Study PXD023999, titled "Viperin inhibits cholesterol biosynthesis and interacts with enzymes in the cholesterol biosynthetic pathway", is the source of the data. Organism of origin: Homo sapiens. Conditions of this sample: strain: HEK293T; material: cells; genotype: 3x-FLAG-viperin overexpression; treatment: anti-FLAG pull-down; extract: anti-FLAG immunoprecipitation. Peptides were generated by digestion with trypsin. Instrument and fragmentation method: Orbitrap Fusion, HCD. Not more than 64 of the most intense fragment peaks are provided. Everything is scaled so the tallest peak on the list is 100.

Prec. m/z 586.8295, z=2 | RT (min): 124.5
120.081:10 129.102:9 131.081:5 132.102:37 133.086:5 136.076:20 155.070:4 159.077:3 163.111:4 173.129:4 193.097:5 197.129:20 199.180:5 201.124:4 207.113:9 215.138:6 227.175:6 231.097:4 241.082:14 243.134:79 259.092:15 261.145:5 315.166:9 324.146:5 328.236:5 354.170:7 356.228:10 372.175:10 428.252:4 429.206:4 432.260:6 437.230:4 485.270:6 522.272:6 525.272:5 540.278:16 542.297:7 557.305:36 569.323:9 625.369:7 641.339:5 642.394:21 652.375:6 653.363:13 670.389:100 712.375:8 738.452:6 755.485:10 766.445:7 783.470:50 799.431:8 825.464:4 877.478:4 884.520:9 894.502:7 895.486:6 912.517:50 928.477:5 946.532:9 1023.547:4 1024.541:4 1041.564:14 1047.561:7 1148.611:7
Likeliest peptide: KGGISNILEEL
Estimated confidence: near certain
Mods: none; Molecular formula: C51H89N13O18; Mass error: -0.3 ppm; Bond coverage: 6 of 10; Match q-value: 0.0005; Source protein: T-complex protein 1 subunit delta (CCT4, P50991); Peptide ends: one end was not made by the enzyme
Identified fragments: 670.389 b7, 243.134 y2-H2O, 912.517 b9, 783.470 b8, 132.102 y1, 557.305 b6, 642.394 a7, 540.278 b6-NH3, 259.092 int(EE), 241.082 int(EE-H2O), 1041.564 b10, 653.363 b7-NH3, 356.228 b4, 372.175 y3-H2O, 884.520 a9, 315.166 int(ISN), 894.502 b9-H2O, 766.445 b8-NH3, 895.486 b9-NH3, 227.175 int(IL), 652.375 b7-H2O, 261.145 y2, 199.180 int(IL-CO), 328.236 a4, 201.124 int(IS), 428.252 int(ISNI), 1023.547 b10-H2O, 1024.541 b10-NH3, 173.129 int(IS-CO), 231.097 int(EE-CO)